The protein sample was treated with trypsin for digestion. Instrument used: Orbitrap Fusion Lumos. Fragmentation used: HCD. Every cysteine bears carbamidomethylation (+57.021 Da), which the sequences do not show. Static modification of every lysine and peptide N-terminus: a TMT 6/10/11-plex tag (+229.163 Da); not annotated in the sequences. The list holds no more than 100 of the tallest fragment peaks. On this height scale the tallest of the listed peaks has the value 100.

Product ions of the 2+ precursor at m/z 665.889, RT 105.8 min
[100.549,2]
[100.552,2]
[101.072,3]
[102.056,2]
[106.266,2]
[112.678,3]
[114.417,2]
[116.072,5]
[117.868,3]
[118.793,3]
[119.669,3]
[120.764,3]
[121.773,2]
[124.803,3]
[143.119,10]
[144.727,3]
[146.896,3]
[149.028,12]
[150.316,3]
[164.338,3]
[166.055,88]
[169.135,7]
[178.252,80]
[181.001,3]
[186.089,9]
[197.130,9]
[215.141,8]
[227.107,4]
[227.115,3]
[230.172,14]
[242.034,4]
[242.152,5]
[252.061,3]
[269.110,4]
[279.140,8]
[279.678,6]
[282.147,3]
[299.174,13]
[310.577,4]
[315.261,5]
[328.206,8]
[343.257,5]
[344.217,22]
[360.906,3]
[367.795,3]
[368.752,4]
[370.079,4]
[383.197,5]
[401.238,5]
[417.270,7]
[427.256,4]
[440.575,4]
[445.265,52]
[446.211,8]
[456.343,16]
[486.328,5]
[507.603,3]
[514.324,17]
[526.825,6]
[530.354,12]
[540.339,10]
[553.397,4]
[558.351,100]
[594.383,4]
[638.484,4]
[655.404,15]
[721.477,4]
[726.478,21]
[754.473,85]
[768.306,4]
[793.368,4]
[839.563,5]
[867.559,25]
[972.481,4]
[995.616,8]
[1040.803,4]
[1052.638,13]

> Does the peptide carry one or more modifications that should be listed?
Yes. Modification(s): oxidation on M10.

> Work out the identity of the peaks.
y1 +M[+15.9949] 166.055 | y2 +I 279.140 | b1 +N 344.217 | b2 +T 445.265 | b3 +L 558.351 | b4 +P 655.404 | b5 +V 754.473 | b6 +L 867.559 | b7 +Q 995.616 | b8 +G 1052.638 | y1-CH4SO 102.056 | y2-CH4SO 215.141 | y4-H2O 446.211 | b2-H2O 427.256 | b3-H2O 540.339 | a2 417.270 | a3 530.354 | a5 726.478 | a6 839.563 | int PV-CO 169.135 | int QG 186.089 | int PV 197.130 | int LQ 242.152 | int LQG 299.174 | immonium Q 101.072 | cleaved tag 230.172

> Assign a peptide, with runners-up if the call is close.
NTLPVLQGIM[+15.9949]
Probability: 99%

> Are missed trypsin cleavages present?
There are none.

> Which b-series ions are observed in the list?
b1, b2, b3, b4, b5, b6, b7 and b8.

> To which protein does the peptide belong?
Beta sliding clamp (Dhaf_0002, B8FXW7), residues 25 to 34.